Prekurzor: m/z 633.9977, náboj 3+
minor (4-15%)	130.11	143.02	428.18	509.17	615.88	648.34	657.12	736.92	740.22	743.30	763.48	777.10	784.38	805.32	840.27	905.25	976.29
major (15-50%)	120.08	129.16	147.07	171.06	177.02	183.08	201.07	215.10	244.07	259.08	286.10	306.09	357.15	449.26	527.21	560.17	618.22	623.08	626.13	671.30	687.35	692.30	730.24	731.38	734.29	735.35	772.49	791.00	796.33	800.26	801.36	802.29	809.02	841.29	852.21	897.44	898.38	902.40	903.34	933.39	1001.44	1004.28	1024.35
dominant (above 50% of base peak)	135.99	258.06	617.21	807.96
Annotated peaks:
  560.17 y5
  617.21 y6
  730.24 y7
  801.36 y8
  902.40 y9
  1001.44 y10
  623.08 y12^2
  687.35 y13^2
  736.92 y14^2
  772.49 y15^2
  807.96 y16^2
  286.10 b2
  357.15 b3
  428.18 b4
  527.21 b5
  671.30 b13^2
  215.10 y2-NH3
  784.38 y8-NH3
  509.17 b5-H2O
  258.06 a2
  743.30 a7
  618.22 y6 13C
  802.29 y8 13C
  903.34 y9 13C
First choice: (+57.02)-DLAAVEDKVTALGQEAGR
Confidence: possible
Close rivals: D(+57.02)LAAVEDKVTALGQEAGR (unlikely)
Same sequence; the site is what is uncertain.
Observed mass: 1898.971 Da

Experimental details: The sample was sourced from Exaiptasia diaphana. Sample details: material: host tissue fraction (symbionts removed). Protein cleavage by trypsin. MS instrument: Orbitrap Fusion Lumos | fragmentation: HCD. MS2 resolution: low (0.5 m/z tolerance).